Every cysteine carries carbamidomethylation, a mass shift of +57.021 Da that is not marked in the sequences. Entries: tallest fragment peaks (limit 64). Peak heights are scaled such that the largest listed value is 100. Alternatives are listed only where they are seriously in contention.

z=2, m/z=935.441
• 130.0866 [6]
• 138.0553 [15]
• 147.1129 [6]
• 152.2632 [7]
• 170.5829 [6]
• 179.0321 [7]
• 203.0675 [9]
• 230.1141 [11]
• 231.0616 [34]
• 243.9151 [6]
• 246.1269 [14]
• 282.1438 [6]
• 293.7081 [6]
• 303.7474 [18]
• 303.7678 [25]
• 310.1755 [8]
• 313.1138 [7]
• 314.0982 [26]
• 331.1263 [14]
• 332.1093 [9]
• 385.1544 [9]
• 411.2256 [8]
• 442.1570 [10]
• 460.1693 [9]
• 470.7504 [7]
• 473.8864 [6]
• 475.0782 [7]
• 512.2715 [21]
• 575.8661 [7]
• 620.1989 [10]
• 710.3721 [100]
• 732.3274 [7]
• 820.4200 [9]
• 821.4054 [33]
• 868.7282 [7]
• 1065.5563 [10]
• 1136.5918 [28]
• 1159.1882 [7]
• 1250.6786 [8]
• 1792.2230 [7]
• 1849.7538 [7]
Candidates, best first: {"DDTQCLANLQPTTTYK at M+1": 0.90}
Formula: C78H125N21O30S; Explained intensity: 63%; Backbone bonds with an ion: 11 of 15; Order not shown by the fragments: N8-Q10, P11-T12
Assignments: 130.0866 (y1-NH3); 147.1129 (y1); 203.0675 (a2); 230.1141 (int. TQ); 231.0616 (b2); 310.1755 (y2); 314.0982 (b3-H2O); 332.1093 (b3); 411.2256 (y3); 442.1570 (b4-H2O); 460.1693 (b4); 512.2715 (y4); 620.1989 (b5); 710.3721 (y6); 820.4200 (y7-H2O); 821.4054 (y7-NH3); 1065.5563 (y9); 1136.5918 (y10)

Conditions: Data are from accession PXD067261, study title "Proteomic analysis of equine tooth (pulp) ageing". Source organism: Equus caballus. Experimental condition: material: dental pulp of cheek tooth; extract: guanidine hydrochloride extract. Digestion enzyme: trypsin. Instrument for these spectra: Q Exactive HF.